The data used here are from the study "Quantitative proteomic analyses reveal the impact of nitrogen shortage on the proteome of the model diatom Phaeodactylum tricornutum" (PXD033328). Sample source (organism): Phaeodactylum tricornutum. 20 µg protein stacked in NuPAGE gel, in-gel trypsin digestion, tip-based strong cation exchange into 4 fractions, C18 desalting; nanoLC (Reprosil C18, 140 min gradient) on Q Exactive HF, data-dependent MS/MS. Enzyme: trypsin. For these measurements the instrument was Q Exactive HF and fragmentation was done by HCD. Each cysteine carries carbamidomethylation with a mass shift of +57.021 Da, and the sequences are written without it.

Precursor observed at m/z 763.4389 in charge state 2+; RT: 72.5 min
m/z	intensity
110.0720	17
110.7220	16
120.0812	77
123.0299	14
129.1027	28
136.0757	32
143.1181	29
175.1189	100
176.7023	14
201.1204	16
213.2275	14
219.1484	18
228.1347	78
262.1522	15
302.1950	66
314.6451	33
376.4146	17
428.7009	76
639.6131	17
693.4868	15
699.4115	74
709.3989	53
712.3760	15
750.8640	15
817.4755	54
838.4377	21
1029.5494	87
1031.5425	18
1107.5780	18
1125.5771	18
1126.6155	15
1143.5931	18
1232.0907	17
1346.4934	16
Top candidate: INIRPDEISSIIR
Probability: 0.99
Chemical formula: C66H116N20O21
Bond coverage: 6 of 12
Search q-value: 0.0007
Source protein: ATP synthase subunit alpha, chloroplastic (atpA, A0T0F1)
Location: 2-14
Identified fragments: 175.12: y1 +R, 817.48: y7, 1029.55: y9 +PD, 228.13: b2 +IN, 709.40: b6, 838.44: b7 +E, 1125.58: b10 +ISS, 1107.58: b10-H2O